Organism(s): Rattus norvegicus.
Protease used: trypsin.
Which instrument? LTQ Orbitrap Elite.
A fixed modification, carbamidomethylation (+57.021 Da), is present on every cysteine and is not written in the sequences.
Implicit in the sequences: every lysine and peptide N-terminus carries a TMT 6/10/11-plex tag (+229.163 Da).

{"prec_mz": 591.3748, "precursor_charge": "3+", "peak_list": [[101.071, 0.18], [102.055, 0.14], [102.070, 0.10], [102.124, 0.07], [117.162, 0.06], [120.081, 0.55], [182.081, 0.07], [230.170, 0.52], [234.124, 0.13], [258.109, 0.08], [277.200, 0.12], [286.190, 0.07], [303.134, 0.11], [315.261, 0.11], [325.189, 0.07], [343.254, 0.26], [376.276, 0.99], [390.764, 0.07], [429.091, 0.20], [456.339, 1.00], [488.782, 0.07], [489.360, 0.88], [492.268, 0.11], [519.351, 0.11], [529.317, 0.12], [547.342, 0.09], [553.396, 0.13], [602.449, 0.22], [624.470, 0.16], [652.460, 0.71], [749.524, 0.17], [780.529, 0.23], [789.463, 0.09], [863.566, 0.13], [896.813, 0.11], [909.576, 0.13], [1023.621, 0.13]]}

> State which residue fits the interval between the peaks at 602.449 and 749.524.
The gap comes to 147.075. The residue that fits is phenylalanine (F), residue mass 147.068.

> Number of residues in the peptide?
Residue count: 11.

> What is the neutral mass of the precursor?
Take the m/z, subtract 1.00728, multiply what remains by 3, and you get 1771.103 Da.

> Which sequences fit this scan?
LLPVQENFLLK
Confidence in the match: 0.99
Close rivals: none close

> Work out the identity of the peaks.
376.28 (y1) | 489.36 (y2) | 602.45 (y3) | 749.52 (y4) | 863.57 (y5) | 343.25 (b1) | 456.34 (b2) | 553.40 (b3) | 652.46 (b4) | 780.53 (b5) | 909.58 (b6) | 1023.62 (b7) | 315.26 (a1) | 624.47 (a4) | 258.11 (QE internal) | 325.19 (PVQ internal) | 101.07 (immonium Q) | 102.06 (immonium E) | 120.08 (immonium F) | 230.17 (intact tag)

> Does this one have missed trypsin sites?
None present.

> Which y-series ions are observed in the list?
y1, y2, y3, y4 and y5.

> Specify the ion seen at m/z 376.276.
The annotation at m/z 376.276 is y1, which stands for the last residue (K), charge 1+.

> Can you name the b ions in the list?
b1, b2, b3, b4, b5, b6 and b7.